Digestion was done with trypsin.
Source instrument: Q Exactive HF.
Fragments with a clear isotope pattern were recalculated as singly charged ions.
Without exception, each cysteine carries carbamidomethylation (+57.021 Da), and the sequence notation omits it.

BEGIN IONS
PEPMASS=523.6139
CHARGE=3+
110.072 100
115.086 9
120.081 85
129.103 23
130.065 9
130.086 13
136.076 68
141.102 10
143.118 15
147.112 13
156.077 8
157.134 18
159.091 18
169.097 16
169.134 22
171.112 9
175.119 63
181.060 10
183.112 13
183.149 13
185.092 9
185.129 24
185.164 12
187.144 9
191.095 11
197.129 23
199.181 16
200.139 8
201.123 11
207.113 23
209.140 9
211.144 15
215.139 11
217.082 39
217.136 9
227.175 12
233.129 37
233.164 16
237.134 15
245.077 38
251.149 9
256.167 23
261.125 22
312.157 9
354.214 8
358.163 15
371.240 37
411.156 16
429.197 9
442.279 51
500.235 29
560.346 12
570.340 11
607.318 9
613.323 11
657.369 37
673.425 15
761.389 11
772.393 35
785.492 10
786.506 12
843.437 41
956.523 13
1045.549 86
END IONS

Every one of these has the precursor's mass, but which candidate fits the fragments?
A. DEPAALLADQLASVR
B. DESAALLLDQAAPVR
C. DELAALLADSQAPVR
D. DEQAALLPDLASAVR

DELAALLADSQAPVR, choice C.

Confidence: very strong
Fragment ions:
| m/z | ion |
|---|---|
| 175.119 | y(1) |
| 442.279 | y(4) |
| 843.437 | y(8) |
| 217.082 | a(2) |
| 245.077 | b(2) |
| 371.240 | y(3) |
| 657.369 | y(6) |
| 772.393 | y(7) |
| 500.235 | b(5) |
| 256.167 | int. LAA |
| 358.163 | b(3) |
| 956.523 | y(9) |
| 613.323 | b(6) |
| 570.340 | y(5) |
| 429.197 | b(4) |
| 354.214 | y(3)-NH3 |